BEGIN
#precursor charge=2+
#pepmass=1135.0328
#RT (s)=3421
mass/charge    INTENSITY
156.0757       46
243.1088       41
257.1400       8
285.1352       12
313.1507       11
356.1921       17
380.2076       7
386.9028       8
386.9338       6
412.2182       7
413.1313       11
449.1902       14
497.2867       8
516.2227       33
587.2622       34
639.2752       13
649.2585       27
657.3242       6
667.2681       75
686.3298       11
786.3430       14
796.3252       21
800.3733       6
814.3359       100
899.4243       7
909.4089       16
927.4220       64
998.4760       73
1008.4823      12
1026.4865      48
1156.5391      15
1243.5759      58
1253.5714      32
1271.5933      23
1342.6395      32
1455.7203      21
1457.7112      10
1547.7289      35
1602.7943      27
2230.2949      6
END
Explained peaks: 156.08: y(1), 243.11: y(2), 257.14: int(HF-CO), 285.14: int(HF), 313.15: int(PTN), 356.19: y(3), 412.22: int(PTNV), 413.13: b(4)-H2O, 497.29: int(VHFL), 516.22: y(4), 587.26: y(5), 639.28: a(6), 649.26: b(6)-H2O, 667.27: b(6), 686.33: y(6), 786.34: a(7), 796.33: b(7)-H2O, 800.37: y(7), 814.34: b(7), 899.42: a(8), 909.41: b(8)-H2O, 927.42: b(8), 998.48: y(9), 1008.48: b(9)-H2O, 1026.49: b(9), 1156.54: y(11), 1243.58: y(12), 1253.57: b(12)-H2O, 1271.59: b(12), 1342.64: y(13), 1455.72: y(14), 1602.79: y(15)
Proposed peptide: EDADVHFLVSGTPTNVAC(cam)LSH
Estimated probability: 0.99
Alternatives: none
Share of listed intensity explained: 91%
Cleavages seen: 13 of 20

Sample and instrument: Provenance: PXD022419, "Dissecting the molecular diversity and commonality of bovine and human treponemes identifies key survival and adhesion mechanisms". For digestion, trypsin was used. Recorded on Q Exactive.